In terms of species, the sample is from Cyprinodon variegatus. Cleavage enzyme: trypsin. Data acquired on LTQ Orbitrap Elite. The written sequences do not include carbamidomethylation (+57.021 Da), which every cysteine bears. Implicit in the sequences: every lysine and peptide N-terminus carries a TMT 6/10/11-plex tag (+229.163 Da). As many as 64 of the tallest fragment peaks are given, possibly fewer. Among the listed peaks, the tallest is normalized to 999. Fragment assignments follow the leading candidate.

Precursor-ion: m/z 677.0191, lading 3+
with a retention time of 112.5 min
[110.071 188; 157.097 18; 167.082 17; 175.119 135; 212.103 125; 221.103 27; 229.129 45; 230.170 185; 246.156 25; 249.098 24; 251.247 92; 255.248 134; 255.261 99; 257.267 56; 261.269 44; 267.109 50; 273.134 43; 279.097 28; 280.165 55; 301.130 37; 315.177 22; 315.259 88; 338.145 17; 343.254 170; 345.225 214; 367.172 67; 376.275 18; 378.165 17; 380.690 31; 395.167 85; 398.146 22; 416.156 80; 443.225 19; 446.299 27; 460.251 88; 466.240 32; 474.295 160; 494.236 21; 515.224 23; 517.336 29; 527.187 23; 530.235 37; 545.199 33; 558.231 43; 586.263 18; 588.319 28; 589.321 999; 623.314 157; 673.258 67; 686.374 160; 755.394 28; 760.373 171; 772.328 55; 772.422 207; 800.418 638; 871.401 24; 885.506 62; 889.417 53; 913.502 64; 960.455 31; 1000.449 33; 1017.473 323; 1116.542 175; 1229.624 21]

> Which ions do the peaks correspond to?
110.071 is immonium H, 157.097 is internal VG, 175.119 is y(1), 212.103 is internal PN, 229.129 is y(2)-NH3, 230.170 is cleaved tag, 246.156 is y(2), 249.098 is internal EH-H2O, 267.109 is internal EH, 273.134 is internal HY-CO, 279.097 is internal YD, 301.130 is internal HY, 315.259 is a(1), 338.145 is internal AEH, 343.254 is b(1), 345.225 is y(3), 378.165 is internal YDV, 380.690 is y(6)(2+), 395.167 is internal GAEH, 416.156 is internal HYD, 443.225 is y(4)-NH3, 446.299 is a(2), 460.251 is y(4), 474.295 is b(2), 515.224 is internal HYDV, 545.199 is internal EHYD, 589.321 is b(3), 623.314 is y(5), 686.374 is b(4), 760.373 is y(6), 772.422 is a(5), 800.418 is b(5), 871.401 is y(7)-H2O, 885.506 is a(6), 889.417 is y(7), 913.502 is b(6), 960.455 is y(8), 1000.449 is y(9)-NH3, 1017.473 is y(9), 1116.542 is y(10), 1229.624 is y(11)

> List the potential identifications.
IMDPNIVGAEHYDVAR, 99%

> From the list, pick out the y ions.
y1, y2, y3, y4, y5, y6, y7, y8, y9, y10 and y11.

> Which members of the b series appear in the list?
b1, b2, b3, b4, b5 and b6.

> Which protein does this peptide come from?
ATP synthase subunit beta (A0A3Q2CPA7), residues 397 to 412.

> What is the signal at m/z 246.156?
The peak at m/z 246.156 is assigned to y(2), which represents the last 2 residues (AR), charge 1+.